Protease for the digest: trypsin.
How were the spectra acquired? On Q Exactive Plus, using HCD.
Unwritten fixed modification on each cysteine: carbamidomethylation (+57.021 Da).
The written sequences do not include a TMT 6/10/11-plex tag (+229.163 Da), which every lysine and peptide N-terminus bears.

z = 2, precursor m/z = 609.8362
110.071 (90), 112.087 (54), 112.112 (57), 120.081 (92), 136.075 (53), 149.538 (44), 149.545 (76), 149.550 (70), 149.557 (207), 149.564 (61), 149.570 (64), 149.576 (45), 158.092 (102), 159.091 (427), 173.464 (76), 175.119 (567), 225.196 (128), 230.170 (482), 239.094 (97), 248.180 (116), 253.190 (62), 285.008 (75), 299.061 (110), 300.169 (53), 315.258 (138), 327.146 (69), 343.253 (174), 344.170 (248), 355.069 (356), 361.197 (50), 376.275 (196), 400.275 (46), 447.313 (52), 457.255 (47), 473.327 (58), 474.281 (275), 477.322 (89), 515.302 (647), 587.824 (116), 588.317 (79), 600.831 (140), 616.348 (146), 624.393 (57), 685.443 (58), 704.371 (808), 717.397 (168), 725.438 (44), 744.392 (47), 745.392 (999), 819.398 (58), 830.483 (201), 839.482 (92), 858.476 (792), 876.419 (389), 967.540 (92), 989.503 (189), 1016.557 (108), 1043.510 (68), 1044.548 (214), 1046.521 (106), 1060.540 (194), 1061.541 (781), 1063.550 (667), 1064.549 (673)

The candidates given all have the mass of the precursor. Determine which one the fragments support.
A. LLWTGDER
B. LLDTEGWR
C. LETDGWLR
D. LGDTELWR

Choice D (LGDTELWR). The b and y ion matches total 4 for A, 6 for B, 6 for C and 13 for D.

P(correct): 99%
Fragment matches: 175.119 [y1]; 361.197 [y2]; 474.281 [y3]; 704.371 [y5]; 819.398 [y6]; 876.419 [y7]; 343.253 [b1]; 400.275 [b2]; 515.302 [b3]; 616.348 [b4]; 745.392 [b5]; 858.476 [b6]; 1044.548 [b7]; 158.092 [y1-NH3]; 344.170 [y2-NH3]; 457.255 [y3-NH3]; 315.258 [a1]; 717.397 [a5]; 830.483 [a6]; 1016.557 [a7]; 600.831 [parent-H2O 2+]; 300.169 [internal-LW]; 112.087 [immonium R-NH3]; 159.091 [immonium W]; 230.170 [tag ion]